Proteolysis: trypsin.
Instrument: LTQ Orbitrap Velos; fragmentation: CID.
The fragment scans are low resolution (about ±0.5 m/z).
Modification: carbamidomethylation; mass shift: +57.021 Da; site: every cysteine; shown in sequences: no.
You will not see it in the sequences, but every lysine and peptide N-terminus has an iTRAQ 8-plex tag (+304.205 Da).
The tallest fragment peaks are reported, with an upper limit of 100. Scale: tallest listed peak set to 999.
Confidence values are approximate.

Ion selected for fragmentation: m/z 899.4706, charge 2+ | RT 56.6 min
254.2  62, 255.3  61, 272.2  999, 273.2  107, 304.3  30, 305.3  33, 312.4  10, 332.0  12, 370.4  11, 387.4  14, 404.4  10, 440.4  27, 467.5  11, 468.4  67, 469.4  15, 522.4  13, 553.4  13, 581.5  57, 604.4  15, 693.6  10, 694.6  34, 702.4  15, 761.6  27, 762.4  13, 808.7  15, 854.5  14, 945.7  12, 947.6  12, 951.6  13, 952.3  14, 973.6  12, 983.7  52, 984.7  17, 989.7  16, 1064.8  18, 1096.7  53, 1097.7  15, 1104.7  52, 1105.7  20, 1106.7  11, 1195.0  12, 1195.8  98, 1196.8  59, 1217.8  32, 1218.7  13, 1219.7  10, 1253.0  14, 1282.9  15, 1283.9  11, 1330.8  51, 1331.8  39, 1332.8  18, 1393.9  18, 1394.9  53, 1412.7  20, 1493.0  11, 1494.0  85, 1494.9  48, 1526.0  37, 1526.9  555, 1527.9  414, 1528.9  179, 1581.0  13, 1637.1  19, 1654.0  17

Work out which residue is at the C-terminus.
Arginine [R].

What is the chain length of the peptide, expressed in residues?
Residues: 12.

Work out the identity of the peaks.
254.2 (y2-H2O); 272.2 (y2); 440.4 (a1); 468.4 (b1); 469.4 (b1 isotope); 581.5 (b2); 694.6 (b3); 983.7 (b5); 984.7 (b5 isotope); 1096.7 (b6); 1097.7 (b6 isotope); 1104.7 (y9); 1105.7 (y9 isotope); 1195.8 (b7); 1196.8 (b7 isotope); 1217.8 (y10); 1218.7 (y10 isotope); 1330.8 (y11); 1331.8 (y11 isotope); 1394.9 (b9-NH3); 1526.9 (b10); 1527.9 (b10 isotope)

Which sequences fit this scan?
YLLCELVSEDPR
Certainty: 0.99

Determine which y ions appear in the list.
y2, y9, y10 and y11.

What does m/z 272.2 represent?
For m/z 272.2, the assignment is y2: the last 2 residues (PR), charge 1+.

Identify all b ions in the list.
b1, b2, b3, b5, b6, b7 and b10.

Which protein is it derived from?
Ribonuclease P/MRP protein subunit POP5 (Pop5, A6J1W1, Rattus norvegicus), residues 8 to 19.